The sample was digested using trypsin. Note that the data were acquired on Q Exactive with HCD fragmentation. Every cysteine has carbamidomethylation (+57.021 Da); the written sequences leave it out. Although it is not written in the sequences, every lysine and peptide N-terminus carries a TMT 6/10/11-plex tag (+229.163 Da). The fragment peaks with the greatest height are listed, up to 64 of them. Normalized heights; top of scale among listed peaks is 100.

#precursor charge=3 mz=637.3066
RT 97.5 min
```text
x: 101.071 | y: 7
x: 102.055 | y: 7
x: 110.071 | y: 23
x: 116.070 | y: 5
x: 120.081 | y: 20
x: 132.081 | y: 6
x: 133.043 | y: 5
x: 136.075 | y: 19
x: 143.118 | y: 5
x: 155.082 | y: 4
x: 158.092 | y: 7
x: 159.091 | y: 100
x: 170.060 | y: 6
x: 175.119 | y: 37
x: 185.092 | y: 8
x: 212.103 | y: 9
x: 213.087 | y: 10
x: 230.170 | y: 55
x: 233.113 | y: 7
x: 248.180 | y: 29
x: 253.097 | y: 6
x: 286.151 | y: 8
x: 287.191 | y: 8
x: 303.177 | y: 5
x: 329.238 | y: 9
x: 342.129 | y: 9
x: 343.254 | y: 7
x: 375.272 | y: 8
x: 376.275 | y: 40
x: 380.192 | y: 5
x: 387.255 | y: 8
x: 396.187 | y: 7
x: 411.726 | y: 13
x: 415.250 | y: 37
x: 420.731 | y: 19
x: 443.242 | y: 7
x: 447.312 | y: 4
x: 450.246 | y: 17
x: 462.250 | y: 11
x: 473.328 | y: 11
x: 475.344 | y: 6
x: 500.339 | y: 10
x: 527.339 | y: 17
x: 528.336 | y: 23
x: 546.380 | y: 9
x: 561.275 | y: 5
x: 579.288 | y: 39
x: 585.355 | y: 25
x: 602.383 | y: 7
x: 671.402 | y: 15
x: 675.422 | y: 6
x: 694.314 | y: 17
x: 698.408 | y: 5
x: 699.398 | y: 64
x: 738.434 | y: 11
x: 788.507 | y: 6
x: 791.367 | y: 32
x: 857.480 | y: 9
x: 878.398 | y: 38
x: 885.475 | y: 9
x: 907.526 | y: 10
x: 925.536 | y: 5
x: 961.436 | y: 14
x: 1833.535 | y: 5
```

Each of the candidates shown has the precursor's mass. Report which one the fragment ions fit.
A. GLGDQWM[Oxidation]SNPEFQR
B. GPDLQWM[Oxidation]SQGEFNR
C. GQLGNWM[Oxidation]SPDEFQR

Answer: C, GQLGNWM[Oxidation]SPDEFQR. Count of matched b and y ions: 5 for A, 2 for B and 14 for C.

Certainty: very strong, 99%
Assigned peaks: 101.071 imm(Q); 102.055 imm(E); 120.081 imm(F); 158.092 y1-17; 159.091 imm(W); 175.119 y1; 185.092 SP internal; 213.087 PD internal; 230.170 intact tag; 286.151 y2-17; 287.191 b1; 303.177 y2; 342.129 PDE internal; 387.255 a2; 396.187 y6(2+); 415.250 b2; 450.246 y3; 500.339 a3; 528.336 b3; 561.275 y4-18; 579.288 y4; 585.355 b4; 671.402 a5; 694.314 y5; 699.398 b5; 791.367 y6; 857.480 a6; 878.398 y7; 885.475 b6; 961.436 y8-64